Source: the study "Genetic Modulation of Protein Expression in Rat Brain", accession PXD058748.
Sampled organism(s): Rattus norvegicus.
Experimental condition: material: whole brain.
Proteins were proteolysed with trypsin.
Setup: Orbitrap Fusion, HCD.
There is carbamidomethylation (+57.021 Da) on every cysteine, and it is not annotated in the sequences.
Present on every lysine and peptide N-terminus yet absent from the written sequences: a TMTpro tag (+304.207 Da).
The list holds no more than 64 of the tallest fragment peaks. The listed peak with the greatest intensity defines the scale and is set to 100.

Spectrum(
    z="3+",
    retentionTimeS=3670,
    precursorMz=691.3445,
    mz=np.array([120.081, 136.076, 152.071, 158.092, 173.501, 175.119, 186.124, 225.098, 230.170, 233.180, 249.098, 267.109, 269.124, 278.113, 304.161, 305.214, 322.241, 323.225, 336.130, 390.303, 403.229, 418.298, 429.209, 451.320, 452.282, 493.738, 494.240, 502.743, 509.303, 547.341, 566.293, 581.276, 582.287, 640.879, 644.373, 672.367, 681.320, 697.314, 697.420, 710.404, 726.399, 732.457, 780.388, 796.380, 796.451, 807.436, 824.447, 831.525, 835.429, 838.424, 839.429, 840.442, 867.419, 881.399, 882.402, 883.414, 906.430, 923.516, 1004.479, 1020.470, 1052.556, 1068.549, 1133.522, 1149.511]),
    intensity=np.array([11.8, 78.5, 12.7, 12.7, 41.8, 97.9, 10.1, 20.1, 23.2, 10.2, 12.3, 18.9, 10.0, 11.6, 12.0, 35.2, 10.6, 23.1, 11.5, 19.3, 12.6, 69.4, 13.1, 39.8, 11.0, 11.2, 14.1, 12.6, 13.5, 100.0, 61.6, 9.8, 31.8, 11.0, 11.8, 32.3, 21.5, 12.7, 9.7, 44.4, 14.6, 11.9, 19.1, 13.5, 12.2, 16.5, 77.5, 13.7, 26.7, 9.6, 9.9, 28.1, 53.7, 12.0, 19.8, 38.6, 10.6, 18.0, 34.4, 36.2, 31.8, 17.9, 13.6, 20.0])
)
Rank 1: FGYYPPHVDPEYAGR
How sure: high, 90%
Modified residues: only the fixed ones
Molecular formula: C92[13C]7H135N21[15N]2O26
Calculated mass: 2071.0124 Da
Precursor error: -0.4 ppm
Source protein: Protein turtle homolog B (Igsf9b, D3ZB51)
Residues: 75-89
Precursor neutral mass: 2071.012 Da
Stretches of unproven order: P5-H7, V8-G14
Fragment ions: 120.08 (Imm-F), 136.08 (Imm-Y), 158.09 (y1-NH3), 175.12 (y1), 305.21 (intact tag), 452.28 (b1), 509.30 (b2), 644.37 (a3), 672.37 (b3), 807.44 (a4), 835.43 (b4), 906.43 (y8)